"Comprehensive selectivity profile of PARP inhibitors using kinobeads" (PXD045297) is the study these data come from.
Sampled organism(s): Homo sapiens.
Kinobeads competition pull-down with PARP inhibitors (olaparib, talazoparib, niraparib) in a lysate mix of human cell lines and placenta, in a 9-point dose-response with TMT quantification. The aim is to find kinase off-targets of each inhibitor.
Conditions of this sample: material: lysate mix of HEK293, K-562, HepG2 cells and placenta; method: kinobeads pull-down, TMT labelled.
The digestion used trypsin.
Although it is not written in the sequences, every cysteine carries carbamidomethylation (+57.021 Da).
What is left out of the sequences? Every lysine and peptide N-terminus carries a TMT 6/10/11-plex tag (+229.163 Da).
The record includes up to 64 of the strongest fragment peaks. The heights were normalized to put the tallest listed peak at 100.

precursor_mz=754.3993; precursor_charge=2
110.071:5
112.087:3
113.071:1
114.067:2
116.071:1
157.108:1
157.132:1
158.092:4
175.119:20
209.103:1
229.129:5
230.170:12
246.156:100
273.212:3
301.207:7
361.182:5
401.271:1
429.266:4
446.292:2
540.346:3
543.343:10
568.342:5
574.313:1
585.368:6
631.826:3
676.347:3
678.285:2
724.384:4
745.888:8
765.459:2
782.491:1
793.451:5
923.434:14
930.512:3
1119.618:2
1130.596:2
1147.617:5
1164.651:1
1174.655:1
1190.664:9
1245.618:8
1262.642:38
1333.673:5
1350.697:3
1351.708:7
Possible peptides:
1. AQRPGAHAEDAR: 0.99
Mods: only the fixed ones
Chemical formula: C59[13C]4H103N22[15N]O20
Explained intensity: 84%
Backbone bonds with an ion: 6 of 11
Protein match: Tyrosine-protein phosphatase non-receptor type 18 (PTPN18, Q99952)
Protein's organism: Homo sapiens
Order not shown by the fragments: P4-E9
Ion assignments:
110.071:5 <imm. H>
112.087:3 <imm. R-NH3>
113.071:1 <?>
114.067:2 <?>
116.071:1 <?>
157.108:1 <y1-H2O>
157.132:1 <?>
158.092:4 <y1-NH3>
175.119:20 <y1>
209.103:1 <AH internal>
229.129:5 <y2-NH3>
230.170:12 <tag ion>
246.156:100 <y2>
273.212:3 <a1>
301.207:7 <b1>
361.182:5 <y3>
401.271:1 <a2>
429.266:4 <b2>
446.292:2 <?>
540.346:3 <?>
543.343:10 <?>
568.342:5 <b3-NH3>
574.313:1 <b9 2+>
585.368:6 <b3>
631.826:3 <b10 2+>
676.347:3 <?>
678.285:2 <?>
724.384:4 <?>
745.888:8 <prec-NH3 2+>
765.459:2 <?>
782.491:1 <?>
793.451:5 <b6-NH3>
923.434:14 <y9>
930.512:3 <b7-NH3>
1119.618:2 <a9>
1130.596:2 <b9-NH3>
1147.617:5 <b9>
1164.651:1 <?>
1174.655:1 <?>
1190.664:9 <?>
1245.618:8 <b10-NH3>
1262.642:38 <b10>
1333.673:5 <b11>
1350.697:3 <?>
1351.708:7 <?>